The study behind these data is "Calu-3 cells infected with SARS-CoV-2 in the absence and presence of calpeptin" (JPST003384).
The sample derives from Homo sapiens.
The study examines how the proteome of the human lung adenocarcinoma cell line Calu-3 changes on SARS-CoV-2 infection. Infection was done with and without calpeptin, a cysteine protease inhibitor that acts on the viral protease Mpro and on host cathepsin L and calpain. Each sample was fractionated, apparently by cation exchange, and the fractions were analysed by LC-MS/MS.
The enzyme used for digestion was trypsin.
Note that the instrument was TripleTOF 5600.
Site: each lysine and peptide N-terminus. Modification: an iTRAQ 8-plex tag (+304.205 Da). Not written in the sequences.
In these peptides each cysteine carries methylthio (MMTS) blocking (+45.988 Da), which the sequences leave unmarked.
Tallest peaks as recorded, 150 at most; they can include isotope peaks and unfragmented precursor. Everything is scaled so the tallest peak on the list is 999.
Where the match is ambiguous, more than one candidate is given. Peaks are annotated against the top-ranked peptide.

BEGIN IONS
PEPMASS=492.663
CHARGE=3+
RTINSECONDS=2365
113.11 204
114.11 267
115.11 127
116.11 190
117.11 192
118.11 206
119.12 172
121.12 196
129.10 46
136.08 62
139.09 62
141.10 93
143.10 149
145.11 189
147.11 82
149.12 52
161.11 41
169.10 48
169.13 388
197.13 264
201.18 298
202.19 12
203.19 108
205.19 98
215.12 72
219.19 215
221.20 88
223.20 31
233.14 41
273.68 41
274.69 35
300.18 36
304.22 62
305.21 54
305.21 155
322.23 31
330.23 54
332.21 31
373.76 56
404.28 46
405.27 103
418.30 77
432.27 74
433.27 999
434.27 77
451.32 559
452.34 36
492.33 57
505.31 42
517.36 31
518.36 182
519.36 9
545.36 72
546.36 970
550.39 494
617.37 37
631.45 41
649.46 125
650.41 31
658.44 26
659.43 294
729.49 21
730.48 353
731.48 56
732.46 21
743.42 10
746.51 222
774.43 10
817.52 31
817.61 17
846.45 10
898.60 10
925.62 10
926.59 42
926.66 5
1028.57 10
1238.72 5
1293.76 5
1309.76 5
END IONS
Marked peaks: 451.32 y(1) +K, 550.39 y(2) +V, 649.46 y(3) +V, 746.51 y(4) +P, 373.76 y(4)++, 433.27 b(1) +Q, 546.36 b(2) +I, 659.43 b(3) +L, 730.48 b(4) +A, 926.59 b(6) +PV, 729.49 y(4)-NH3, 405.27 a(1), 518.36 a(2), 631.45 a(3), 898.60 a(6), 169.10 internal AP, 169.13 internal PV-CO, 197.13 internal PV, 305.21 tag ion, 113.11 reporter ion, 114.11 reporter ion, 115.11 reporter ion, 116.11 reporter ion, 117.11 reporter ion, 118.11 reporter ion, 119.12 reporter ion, 121.12 reporter ion, 519.36 a(2) isotope, 731.48 b(4) isotope
Putative IDs:
1) QILAPVVK	very strong
PTMs: only the fixed ones | Explained intensity: 70% | Backbone bonds with an ion: 7 of 7 | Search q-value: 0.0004 | Measured neutral mass: 1474.967 Da | Stretches of unproven order: none